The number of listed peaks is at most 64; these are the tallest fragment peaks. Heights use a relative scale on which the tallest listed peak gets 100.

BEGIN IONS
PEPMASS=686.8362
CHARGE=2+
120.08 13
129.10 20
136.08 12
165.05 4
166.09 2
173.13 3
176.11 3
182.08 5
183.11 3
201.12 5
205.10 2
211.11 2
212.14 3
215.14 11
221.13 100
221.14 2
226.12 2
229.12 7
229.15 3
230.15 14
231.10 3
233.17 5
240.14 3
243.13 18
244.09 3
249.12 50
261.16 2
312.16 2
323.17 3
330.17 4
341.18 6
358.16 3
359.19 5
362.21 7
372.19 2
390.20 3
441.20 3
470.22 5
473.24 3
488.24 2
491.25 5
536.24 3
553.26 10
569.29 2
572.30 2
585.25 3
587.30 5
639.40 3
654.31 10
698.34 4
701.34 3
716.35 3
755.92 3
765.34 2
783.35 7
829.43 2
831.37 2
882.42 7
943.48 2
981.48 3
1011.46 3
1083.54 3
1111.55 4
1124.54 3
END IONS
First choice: TFLEVETKENY
ID confidence: near certain
Other candidates: none close
Modifications: none | Elemental formula: C62H93N13O22 | Error: +1.5 ppm | Bond coverage: 7 of 10 | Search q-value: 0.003 | Observed mass: 1371.658 Da
Peak labels:
imm. F	120.08
imm. Y	136.08
y1	182.08
internal EV-CO	201.12
internal EV-H2O	211.11
internal TK-H2O	212.14
internal LE-CO	215.14
a2	221.13
internal EV	229.12
internal TK	230.15
internal ET	231.10
internal FL-CO	233.17
internal LE	243.13
internal EN	244.09
b2	249.12
internal FL	261.16
internal VET-H2O	312.16
internal VET	330.17
internal ETK-H2O	341.18
internal EVE	358.16
internal ETK	359.19
b3	362.21
internal KEN	372.19
internal FLE	390.20
b4-H2O	473.24
internal ETKE	488.24
b4	491.25
y4-NH3	536.24
y4	553.26
y5	654.31
y6-H2O	765.34
y6	783.35
y7	882.42
y8	1011.46
y9	1124.54

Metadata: Derived from Caenorhabditis elegans. Digestion of the proteins employed chymotrypsin.